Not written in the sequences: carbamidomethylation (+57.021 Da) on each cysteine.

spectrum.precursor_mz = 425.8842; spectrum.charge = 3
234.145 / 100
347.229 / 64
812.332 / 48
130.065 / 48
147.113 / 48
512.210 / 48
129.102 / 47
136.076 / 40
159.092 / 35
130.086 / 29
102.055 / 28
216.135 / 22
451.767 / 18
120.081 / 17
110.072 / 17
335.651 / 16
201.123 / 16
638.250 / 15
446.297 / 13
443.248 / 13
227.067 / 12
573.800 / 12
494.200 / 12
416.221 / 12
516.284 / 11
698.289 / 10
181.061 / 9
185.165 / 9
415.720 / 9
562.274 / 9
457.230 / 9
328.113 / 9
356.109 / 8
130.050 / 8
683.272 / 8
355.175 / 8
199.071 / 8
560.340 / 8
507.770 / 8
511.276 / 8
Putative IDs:
1. EN(+0.98)ERWNVISK | very high, 99%
Modified residues: deamidation on N2 | Molecular formula: C55H86N16O19 | Monoisotopic mass: 1274.6255 Da | Mass error: +4.1 ppm | Share of listed intensity explained: 70% | Organism: Homo sapiens
Marked peaks:
234.145 / 100 [y2]
347.229 / 64 [y3]
812.332 / 48 [b6-H2O]
130.065 / 48 [?]
147.113 / 48 [y1]
512.210 / 48 [b4-H2O]
129.102 / 47 [y1-H2O]
136.076 / 40 [?]
159.092 / 35 [immonium W]
130.086 / 29 [y1-NH3]
102.055 / 28 [a1]
216.135 / 22 [y2-H2O]
451.767 / 18 [y7^2]
120.081 / 17 [?]
110.072 / 17 [?]
335.651 / 16 [?]
201.123 / 16 [internal IS]
638.250 / 15 [?]
446.297 / 13 [y4]
443.248 / 13 [y7-NH3^2]
227.067 / 12 [b2-H2O]
573.800 / 12 [y9^2]
494.200 / 12 [?]
416.221 / 12 [?]
516.284 / 11 [y8^2]
698.289 / 10 [b5-H2O]
181.061 / 9 [?]
185.165 / 9 [?]
415.720 / 9 [?]
562.274 / 9 [?]
457.230 / 9 [internal RWN]
328.113 / 9 [?]
356.109 / 8 [b3-H2O]
130.050 / 8 [?]
683.272 / 8 [?]
355.175 / 8 [?]
199.071 / 8 [?]
560.340 / 8 [y5]
507.770 / 8 [y8-NH3^2]
511.276 / 8 [?]

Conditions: The biological material was derived from Homo sapiens. Protein digestion was performed with trypsin. Fragmentation = HCD.